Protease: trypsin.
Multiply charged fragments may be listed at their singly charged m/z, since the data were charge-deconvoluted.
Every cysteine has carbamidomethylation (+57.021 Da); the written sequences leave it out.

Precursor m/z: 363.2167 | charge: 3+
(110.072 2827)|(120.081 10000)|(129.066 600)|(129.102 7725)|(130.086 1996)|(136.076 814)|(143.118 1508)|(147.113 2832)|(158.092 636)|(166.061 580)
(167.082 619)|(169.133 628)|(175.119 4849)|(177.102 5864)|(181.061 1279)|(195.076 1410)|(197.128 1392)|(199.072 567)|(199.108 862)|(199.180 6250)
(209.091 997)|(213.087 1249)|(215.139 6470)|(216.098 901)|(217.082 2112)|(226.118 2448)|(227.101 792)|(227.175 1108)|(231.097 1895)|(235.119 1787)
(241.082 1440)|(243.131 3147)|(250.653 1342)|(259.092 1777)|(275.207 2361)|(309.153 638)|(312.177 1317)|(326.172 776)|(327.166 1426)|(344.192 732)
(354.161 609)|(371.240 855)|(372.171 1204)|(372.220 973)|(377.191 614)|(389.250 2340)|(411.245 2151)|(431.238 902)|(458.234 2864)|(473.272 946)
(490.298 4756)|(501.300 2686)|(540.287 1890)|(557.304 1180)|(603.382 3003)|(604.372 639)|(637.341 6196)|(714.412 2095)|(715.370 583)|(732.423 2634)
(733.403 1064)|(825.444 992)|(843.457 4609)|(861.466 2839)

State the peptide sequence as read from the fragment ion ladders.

The precursor appears at m/z 363.2167 with charge 3+; its neutral mass is 1086.628 Da.

The y series is read from the C-terminus and starts from water plus a proton (19.018):
y1 147.113: +128.095 = K
y2 275.207: +128.094 = K
y3 389.250: +114.043 = N
y4 490.298: +101.048 = T
y5 603.382: +113.084 = L/I
y6 732.423: +129.041 = E
y7 861.466: +129.043 = E
The whole peptide (MH+) lies 226.17 above the last y ion, matching tentatively L/I + L/I

Result: [226.17]EELTNKK, incomplete where a mass is shown. L is written for L/I.

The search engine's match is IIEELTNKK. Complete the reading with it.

- II: calculated 226.168, observed 226.17
The peptide's calculated mass is 1086.628 Da.

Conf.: 99%
Matched peaks: 147.113 y1, 275.207 y2, 389.250 y3, 490.298 y4, 603.382 y5, 732.423 y6, 861.466 y7, 431.238 y7 2+, 227.175 b2, 129.102 y1-H2O, 130.086 y1-NH3, 371.240 y3-H2O, 372.220 y3-NH3, 473.272 y4-NH3, 714.412 y6-H2O, 843.457 y7-H2O, 199.180 a2, 344.192 internal TNK